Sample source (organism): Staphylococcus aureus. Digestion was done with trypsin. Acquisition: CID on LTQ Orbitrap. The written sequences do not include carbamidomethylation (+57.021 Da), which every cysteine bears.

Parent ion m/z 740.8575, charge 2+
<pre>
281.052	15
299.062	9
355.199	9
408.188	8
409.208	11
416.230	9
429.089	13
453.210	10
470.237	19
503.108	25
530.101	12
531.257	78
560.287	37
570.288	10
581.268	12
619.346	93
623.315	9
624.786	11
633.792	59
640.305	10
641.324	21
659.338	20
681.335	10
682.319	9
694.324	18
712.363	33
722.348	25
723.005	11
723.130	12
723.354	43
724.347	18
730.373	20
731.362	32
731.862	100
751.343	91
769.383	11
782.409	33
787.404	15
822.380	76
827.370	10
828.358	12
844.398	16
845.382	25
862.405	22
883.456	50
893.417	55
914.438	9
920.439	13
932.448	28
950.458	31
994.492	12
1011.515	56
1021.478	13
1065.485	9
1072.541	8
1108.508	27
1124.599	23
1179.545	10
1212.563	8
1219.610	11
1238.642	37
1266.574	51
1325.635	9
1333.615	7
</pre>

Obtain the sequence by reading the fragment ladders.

The 2+ precursor ion, m/z 740.8575, has neutral mass 1479.700 Da.

The y ions, taken from the C-terminus, build up from water plus a proton (19.018):
y ion 416.230: +397.212 = a gap, left open
y ion 531.257: +115.027 = a gap consistent with D
y ion 694.324: +163.067 = Y
y ion 751.343: +57.019 = G
y ion 822.380: +71.037 = A
y ion 893.417: +71.037 = A
y ion 1021.478: +128.061 = Q
y ion 1108.508: +87.030 = S
y ion 1179.545: +71.037 = A
y ion 1266.574: +87.029 = S
Last y -> MH+ (whole peptide): 214.13 = maybe L/I + T; order not shown

b ladder (N-terminus first), start = proton (1.007):
b ion 659.338: +658.331 = a gap, left open
b ion 730.373: +71.035 = A
b ion 950.458: +220.085 = maybe G + Y; order not shown
b ion 1065.485: +115.027 = a gap consistent with D
b ion 1212.563: +147.078 = F
b ion 1325.635: +113.072 = L/I
Taking water and the last b ion from MH+ leaves 137.06 = H

Together the steps give [214.13 Da]SASQAAGY[115.027 Da]FLH, with each open stretch written as its mass. L stands for leucine or isoleucine, which have the same mass.

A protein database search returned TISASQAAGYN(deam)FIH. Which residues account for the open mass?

TI weighs 214.132, for the gap of 214.13.
N(deam) weighs 115.027, for the gap of 115.027.
Whole peptide: calculated 1479.699 Da, measured 1479.700.

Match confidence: near certain
Explained peaks: 355.199 (b4-H2O); 416.230 (y3); 531.257 (y4); 570.288 (b6-H2O); 581.268 (y11-H2O²⁺); 624.786 (y12-H2O²⁺); 633.792 (y12²⁺); 641.324 (b7-H2O); 659.338 (b7); 681.335 (y13-H2O²⁺); 694.324 (y5); 712.363 (b8-H2O); 730.373 (b8); 751.343 (y6); 769.383 (b9-H2O); 822.380 (y7); 893.417 (y8); 932.448 (b10-H2O); 950.458 (b10); 1021.478 (y9); 1065.485 (b11); 1108.508 (y10); 1179.545 (y11); 1212.563 (b12); 1266.574 (y12); 1325.635 (b13)